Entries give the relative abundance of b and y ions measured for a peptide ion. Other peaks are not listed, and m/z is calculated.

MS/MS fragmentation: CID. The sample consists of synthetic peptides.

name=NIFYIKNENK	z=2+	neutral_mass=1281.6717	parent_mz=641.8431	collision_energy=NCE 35
m/z (Th);I(rel);Annotation
228.134;120;b2+
261.156;70;y2+
373.214;10;y6++
375.203;230;b3+
390.198;30;y3+
447.248;10;b7++
454.745;40;y7++
504.241;30;y4+
511.769;130;b8++
528.280;769;y8++
538.266;100;b4+
568.790;80;b9++
584.822;460;y9++
632.336;999;y5+
651.350;50;b5+
745.420;280;y6+
779.445;30;b6+
893.488;30;b7+
908.484;450;y7+
1022.531;20;b8+
1055.552;669;y8+
1136.573;50;b9+
1168.636;10;y9+
$$$$

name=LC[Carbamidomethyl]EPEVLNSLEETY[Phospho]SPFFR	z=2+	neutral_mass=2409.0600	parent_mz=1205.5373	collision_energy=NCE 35
m/z (Th);I(rel);Annotation
403.165;10;b3+
469.256;20;y3+
500.217;20;b4+
566.309;360;y4+
629.260;50;b5+
653.341;440;y5+
684.797;20;y10++
728.328;170;b6+
841.412;200;b7+
841.877;50;y13++
891.411;40;y14++
896.370;270;y6+
955.455;140;b8+
997.418;579;y7+
1004.459;999;y16++
1042.487;100;b9+
1068.980;160;y17++
1126.460;160;y8+
1148.995;80;y18++
1155.571;300;b10+
1255.503;160;y9+
1284.614;150;b11+
1368.587;180;y10+
1413.657;210;b12+
1455.619;360;y11+
1514.704;110;b13+
1569.662;629;y12+
1682.746;470;y13+
1757.734;160;b14+
1781.815;140;y14+
1844.766;120;b15+
1910.857;10;y15+
1941.819;10;b16+
$$$$

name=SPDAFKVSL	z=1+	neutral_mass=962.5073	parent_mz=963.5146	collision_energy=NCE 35
m/z (Th);I(rel);Annotation
300.119;20;b3+
371.156;50;b4+
446.297;110;y4+
518.225;190;b5+
593.366;50;y5+
646.320;290;b6+
664.403;100;y6+
745.388;999;b7+
779.430;130;y7+
832.420;340;b8+
$$$$

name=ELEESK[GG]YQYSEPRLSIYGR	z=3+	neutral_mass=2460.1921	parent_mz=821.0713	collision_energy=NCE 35
m/z (Th);I(rel);Annotation
243.134;20;b2+
298.164;20;y5++
354.706;10;y6++
372.177;30;b3+
395.204;30;y3+
432.756;20;y7++
481.283;999;y8++
497.230;10;b7++
501.219;30;b4+
508.288;20;y4+
545.804;240;y9++
561.259;20;b8++
588.251;20;b5+
589.320;360;y10++
595.320;60;y5+
642.791;20;b9++
670.852;819;y11++
686.307;20;b10++
708.404;90;y6+
734.881;869;y12++
750.828;30;b11++
799.354;50;b12++
816.412;40;y13++
830.389;10;b6+
864.505;20;y7+
933.947;20;b14++
937.481;470;y14++
961.558;90;y8+
977.463;20;b15++
980.997;909;y15++
993.452;40;b7+
1045.519;320;y16++
1090.600;10;y9+
1110.040;280;y17++
1115.537;30;b17++
1121.511;40;b8+
1144.047;10;b18++
1166.582;20;y18++
1284.574;20;b9+
1340.696;10;y11+
1500.649;20;b11+
$$$$

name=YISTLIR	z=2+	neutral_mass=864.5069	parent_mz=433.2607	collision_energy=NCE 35
m/z (Th);I(rel);Annotation
277.155;370;b2+
288.203;30;y2+
364.187;20;b3+
401.287;20;y3+
502.335;30;y4+
578.318;10;b5+
589.367;999;y5+
702.451;20;y6+
$$$$

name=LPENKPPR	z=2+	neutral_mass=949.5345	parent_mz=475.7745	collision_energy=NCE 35
m/z (Th);I(rel);Annotation
175.119;20;y1+
211.144;30;b2+
272.172;20;y2+
306.185;40;y5++
340.187;50;b3+
369.224;320;y3+
370.706;120;y6++
419.233;999;y7++
454.230;100;b4+
497.319;70;y4+
582.325;180;b5+
611.362;150;y5+
740.405;130;y6+
837.458;20;y7+
$$$$

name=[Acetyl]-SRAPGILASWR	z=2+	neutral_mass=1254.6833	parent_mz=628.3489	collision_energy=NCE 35
m/z (Th);I(rel);Annotation
256.135;20;b5++
286.151;320;b2+
312.677;20;b6++
357.188;110;b3+
361.198;60;y2+
369.219;30;b7++
404.737;20;b8++
448.230;110;y3+
450.259;200;y8++
485.777;30;y9++
511.262;60;b5+
519.267;180;y4+
563.828;40;y10++
632.352;110;y5+
737.430;240;b7+
745.436;70;y6+
802.457;150;y7+
808.468;330;b8+
895.500;300;b9+
899.510;999;y8+
970.547;569;y9+
1081.579;190;b10+
$$$$

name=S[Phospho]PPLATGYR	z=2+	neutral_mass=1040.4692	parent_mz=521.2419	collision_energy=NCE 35
m/z (Th);I(rel);Annotation
175.119;190;y1+
248.629;20;y4++
265.058;100;b2+
284.148;30;y5++
338.182;190;y2+
340.690;20;y6++
362.111;50;b3+
389.216;999;y7++
395.204;519;y3+
437.743;100;y8++
475.195;420;b4+
496.251;749;y4+
546.232;250;b5+
567.289;729;y5+
647.280;100;b6+
680.373;460;y6+
704.302;40;b7+
777.425;300;y7+
867.365;180;b8+
874.478;10;y8+
$$$$